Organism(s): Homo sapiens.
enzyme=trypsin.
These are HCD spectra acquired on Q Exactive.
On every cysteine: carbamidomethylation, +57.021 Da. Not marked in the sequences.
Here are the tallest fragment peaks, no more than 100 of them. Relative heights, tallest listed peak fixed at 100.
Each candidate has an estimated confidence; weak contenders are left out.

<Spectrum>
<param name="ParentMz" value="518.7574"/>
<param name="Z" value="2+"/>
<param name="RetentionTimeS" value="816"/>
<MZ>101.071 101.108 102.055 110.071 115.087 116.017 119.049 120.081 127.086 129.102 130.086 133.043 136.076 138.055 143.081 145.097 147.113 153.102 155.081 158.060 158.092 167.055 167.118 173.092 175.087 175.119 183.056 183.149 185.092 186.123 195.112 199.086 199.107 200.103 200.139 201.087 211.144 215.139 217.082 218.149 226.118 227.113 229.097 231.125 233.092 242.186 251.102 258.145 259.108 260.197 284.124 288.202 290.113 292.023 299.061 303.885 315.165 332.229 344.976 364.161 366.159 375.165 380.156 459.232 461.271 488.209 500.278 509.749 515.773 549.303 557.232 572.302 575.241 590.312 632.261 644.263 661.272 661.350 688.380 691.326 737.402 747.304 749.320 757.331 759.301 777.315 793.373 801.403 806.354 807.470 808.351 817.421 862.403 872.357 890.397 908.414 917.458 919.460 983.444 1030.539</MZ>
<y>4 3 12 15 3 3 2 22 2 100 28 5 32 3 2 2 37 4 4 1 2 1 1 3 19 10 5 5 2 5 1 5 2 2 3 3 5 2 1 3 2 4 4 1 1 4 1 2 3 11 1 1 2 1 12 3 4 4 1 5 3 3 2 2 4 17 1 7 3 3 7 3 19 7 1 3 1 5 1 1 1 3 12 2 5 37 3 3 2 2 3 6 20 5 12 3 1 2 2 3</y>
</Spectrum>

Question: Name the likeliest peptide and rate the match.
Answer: SREDSW[Oxidation]LK (0.90)

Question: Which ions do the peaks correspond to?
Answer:
mz,ion
101.108,Imm-K
102.055,Imm-E
129.102,y1-H2O
130.086,y1-NH3
147.113,y1
227.113,b2-NH3
242.186,y2-H2O
260.197,y2
380.156,b6-H2O(2+)
488.209,b4
509.749,precursor-H2O(2+)
549.303,y4
557.232,b5-H2O
575.241,b5
749.320,a6
759.301,b6-H2O
777.315,b6
793.373,y6
862.403,a7
890.397,b7